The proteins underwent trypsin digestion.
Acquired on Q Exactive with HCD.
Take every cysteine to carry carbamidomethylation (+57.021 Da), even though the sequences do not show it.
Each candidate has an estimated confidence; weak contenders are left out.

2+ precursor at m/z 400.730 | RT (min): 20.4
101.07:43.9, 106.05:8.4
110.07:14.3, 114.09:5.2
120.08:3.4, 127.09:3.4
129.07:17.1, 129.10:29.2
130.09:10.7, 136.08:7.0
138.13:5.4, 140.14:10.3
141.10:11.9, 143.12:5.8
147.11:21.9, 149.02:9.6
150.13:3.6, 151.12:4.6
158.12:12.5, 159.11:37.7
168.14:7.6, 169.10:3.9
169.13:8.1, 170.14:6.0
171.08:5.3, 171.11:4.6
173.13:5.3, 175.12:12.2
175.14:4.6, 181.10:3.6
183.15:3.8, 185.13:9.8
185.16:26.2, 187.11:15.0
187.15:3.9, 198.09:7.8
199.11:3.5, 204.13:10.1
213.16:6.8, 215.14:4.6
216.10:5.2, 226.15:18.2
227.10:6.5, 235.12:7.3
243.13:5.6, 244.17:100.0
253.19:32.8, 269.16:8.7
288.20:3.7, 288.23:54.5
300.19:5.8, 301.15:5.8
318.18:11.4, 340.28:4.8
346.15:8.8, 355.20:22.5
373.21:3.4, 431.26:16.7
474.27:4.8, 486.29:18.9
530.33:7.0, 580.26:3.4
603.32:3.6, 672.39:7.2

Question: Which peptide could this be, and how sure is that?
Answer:
- GASVIEPK	99%

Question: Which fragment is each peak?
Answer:
* 101.07 = a2
* 129.07 = b2
* 129.10 = y1-H2O
* 130.09 = y1-NH3
* 147.11 = y1
* 198.09 = b3-H2O
* 216.10 = b3
* 226.15 = y2-H2O
* 244.17 = y2
* 300.19 = internal SVI
* 355.20 = y3-H2O
* 373.21 = y3
* 486.29 = y4
* 672.39 = y6

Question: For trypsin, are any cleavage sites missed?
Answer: Missed sites: 0.

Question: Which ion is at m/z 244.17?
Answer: m/z 244.17, ion y2, the last 2 residues (PK), charge 1+.